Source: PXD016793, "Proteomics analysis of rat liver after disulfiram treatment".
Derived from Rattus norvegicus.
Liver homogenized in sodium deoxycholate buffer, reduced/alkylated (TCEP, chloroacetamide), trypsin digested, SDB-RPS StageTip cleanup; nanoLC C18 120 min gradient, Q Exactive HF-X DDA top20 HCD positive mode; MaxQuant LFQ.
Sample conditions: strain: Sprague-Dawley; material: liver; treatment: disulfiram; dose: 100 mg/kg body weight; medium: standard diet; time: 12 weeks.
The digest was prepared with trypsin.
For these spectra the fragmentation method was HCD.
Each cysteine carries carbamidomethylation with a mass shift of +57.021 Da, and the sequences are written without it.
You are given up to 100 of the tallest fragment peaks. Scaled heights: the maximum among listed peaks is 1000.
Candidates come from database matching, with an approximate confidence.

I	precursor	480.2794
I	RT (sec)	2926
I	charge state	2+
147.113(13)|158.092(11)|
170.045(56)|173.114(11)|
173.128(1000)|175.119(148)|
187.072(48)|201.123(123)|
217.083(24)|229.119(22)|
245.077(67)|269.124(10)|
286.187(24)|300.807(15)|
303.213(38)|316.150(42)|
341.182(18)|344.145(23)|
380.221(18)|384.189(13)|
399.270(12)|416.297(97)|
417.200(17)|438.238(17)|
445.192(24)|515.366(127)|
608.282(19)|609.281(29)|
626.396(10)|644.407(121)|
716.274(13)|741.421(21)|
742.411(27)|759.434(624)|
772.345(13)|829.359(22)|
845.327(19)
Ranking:
1) SIDEVIKR: confident
PTMs: none | Formula: C41H74N12O14 | Error: -0.5 ppm | Share of listed intensity explained: 89% | Precursor neutral mass: 958.544 Da
Labelled peaks:
ion	m/z
a2	173.128
y6	759.434
y1	175.119
y4	515.366
b2	201.123
y5	644.407
y3	416.297
int(DE)	245.077
b3	316.150
y2	303.213
y6-NH3	742.411
int(DE-CO)	217.083
b4	445.192
y2-NH3	286.187
int(DEV)	344.145
int(ID)	229.119
y6-H2O	741.421
y6(2+)	380.221
a4	417.200
y3-NH3	399.270
y1-NH3	158.092
y5-H2O	626.396